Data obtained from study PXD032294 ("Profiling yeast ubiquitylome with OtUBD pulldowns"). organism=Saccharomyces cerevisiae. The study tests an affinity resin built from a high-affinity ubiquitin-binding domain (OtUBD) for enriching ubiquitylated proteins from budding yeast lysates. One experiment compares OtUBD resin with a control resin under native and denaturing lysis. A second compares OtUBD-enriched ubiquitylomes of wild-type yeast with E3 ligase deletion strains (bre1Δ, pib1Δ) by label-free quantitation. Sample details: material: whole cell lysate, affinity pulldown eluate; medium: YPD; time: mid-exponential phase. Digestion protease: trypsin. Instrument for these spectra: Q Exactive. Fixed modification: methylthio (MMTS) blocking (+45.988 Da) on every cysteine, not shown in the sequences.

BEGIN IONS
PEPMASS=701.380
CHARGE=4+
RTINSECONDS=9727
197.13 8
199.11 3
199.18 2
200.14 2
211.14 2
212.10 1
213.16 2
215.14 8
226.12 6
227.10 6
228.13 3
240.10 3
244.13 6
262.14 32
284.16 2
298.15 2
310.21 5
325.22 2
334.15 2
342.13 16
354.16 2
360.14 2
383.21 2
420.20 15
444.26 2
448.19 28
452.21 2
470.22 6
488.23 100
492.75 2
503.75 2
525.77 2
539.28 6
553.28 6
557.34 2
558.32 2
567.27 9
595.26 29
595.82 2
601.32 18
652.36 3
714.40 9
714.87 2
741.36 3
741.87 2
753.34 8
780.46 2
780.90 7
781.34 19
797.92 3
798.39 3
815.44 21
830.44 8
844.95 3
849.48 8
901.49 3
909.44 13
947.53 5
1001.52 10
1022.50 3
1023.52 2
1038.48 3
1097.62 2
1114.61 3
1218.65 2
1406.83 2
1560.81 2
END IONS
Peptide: (pyro)-QQAHFWKPVLNLDKLWTLIPEDK
Probability correct: 0.99
Mods: cyclisation to pyroglutamate on the N-terminus; Calculated mass: 2801.4905 Da; Intensity explained: 86%; From protein: Large ribosomal subunit protein uL15 (RPL28, P02406); Location: 64-86; Observed mass: 2801.491 Da; Residues whose order the peaks leave open: Q1-Q2, A3-H4, N11-D13, P20-E21, D22-K23
Identified fragments: internal PV 197.13, internal PE-CO 199.11, internal LN-CO 200.14, internal IP 211.14, a2 212.10, internal VL 213.16, internal TL 215.14, internal PE 227.10, internal LN 228.13, b2 240.10, y2-H2O 244.13, y2 262.14, internal PVL 310.21, internal KPV 325.22, internal FW 334.15, internal PED 342.13, a4 420.20, b4 448.19, y4-H2O 470.22, y4 488.23, y8-NH3^2+ 492.75, b8^2+ 503.75, b9^2+ 553.28, a5 567.27, b5 595.26, y5 601.32, internal PVLNLD 652.36, y6 714.40, b12-NH3^2+ 714.87, a6 753.34, b13^2+ 780.90, b6 781.34, y7 815.44, b14^2+ 844.95, y14^2+ 849.48, b15^2+ 901.49, b7 909.44, y16^2+ 947.53, y8 1001.52, y9 1114.61, b10 1218.65, b13 1560.81